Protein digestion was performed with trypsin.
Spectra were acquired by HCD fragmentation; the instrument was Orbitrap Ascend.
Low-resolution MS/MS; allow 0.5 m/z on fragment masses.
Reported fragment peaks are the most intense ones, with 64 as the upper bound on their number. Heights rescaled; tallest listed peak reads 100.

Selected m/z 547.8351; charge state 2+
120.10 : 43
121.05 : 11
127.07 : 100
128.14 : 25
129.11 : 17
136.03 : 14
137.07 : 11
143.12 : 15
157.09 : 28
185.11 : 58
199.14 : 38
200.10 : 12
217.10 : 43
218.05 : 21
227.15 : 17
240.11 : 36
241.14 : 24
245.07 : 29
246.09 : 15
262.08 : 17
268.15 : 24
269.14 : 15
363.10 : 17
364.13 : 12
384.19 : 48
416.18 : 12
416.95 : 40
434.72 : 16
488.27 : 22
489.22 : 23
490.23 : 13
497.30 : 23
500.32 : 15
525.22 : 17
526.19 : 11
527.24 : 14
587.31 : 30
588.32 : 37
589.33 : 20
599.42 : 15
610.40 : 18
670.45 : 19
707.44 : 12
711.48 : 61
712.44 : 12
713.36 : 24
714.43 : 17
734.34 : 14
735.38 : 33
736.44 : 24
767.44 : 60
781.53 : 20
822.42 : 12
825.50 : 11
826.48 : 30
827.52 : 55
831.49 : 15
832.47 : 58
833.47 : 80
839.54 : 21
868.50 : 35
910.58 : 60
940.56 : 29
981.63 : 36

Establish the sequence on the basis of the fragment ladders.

Precursor: m/z 547.8351; charge: 2+; neutral mass: 1093.656 Da.

From the C-terminus, the y series, with water plus one proton (19.018) as its origin:
y? 497.30: +478.28 = a gap that this step does not resolve
y? 610.40: +113.10 = L/I
y? 711.48: +101.08 = T
y? 839.54: +128.06 = K/Q
y? 910.58: +71.04 = A
y? 981.63: +71.05 = A
Final y -> MH+: 113.03 = L/I

Take a proton (1.007) as the start and read the b series from the N-terminus:
b2 185.11: +184.10 = a gap that may be A + L/I, or P + S (this step gives no order)
b? 940.56: +755.45 = a gap that this step does not resolve
Taking water and the last b ion from MH+ leaves 136.09 = a gap that this step does not resolve

From b 940.56, y 497.30 and the neutral mass: 342.19 = a gap that may be R + W (this step gives no order)

These steps get as far as LAA(K/Q)TL<gap 342.19><gap 136.09>, leaving the gaps open. Mass does not tell L from I, so L stands for either.

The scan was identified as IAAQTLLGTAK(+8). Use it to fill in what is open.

The gap of 342.19 is LGTA, calculated 342.190.
The gap of 136.09 is K(+8), calculated 136.109.
Calculated mass 1093.659 Da; observed 1093.656 Da.

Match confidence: 0.99
Fragment matches:
157.09  a2
185.11  b2
384.19  y4 or b4
497.30  y5
610.40  y6
711.48  y7
712.44  y7+i
839.54  y8
910.58  y9
940.56  b10
981.63  y10